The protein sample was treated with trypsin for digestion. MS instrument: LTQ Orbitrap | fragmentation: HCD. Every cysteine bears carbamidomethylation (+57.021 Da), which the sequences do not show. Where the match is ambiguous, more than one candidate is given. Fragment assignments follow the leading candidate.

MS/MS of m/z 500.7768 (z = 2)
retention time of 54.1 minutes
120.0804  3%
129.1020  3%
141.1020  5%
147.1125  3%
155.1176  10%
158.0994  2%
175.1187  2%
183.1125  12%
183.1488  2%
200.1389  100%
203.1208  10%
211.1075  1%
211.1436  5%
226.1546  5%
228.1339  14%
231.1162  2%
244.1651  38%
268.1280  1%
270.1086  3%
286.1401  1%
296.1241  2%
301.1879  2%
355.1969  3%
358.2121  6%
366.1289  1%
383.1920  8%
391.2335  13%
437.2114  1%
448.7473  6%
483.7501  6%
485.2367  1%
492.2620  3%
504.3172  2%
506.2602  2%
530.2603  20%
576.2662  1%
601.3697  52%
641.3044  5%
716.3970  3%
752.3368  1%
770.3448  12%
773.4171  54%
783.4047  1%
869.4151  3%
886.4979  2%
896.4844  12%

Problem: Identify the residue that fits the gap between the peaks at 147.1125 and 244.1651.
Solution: The difference is 97.0526, which corresponds to proline (P), residue mass 97.0528.

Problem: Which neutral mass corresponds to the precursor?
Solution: Neutral mass: 999.539 Da; formula: (m/z − 1.00728) × 2.

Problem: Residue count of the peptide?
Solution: Its length is 9 residues.

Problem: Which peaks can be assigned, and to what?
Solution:
147.1125	y1
244.1651	y2
358.2121	y3
530.2603	b5
129.1020	y1-H2O
226.1546	y2-H2O
211.1075	b2-H2O
492.2620	parent-NH3++

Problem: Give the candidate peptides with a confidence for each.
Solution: DLMLGLNPK
How sure: 0.95
Probably co-isolated: MVEGFFDR (2+, m/z 500.73): y1 175.1187, b2 231.1162, y3 437.2114, y5 641.3044, y6 770.3448, y7 869.4151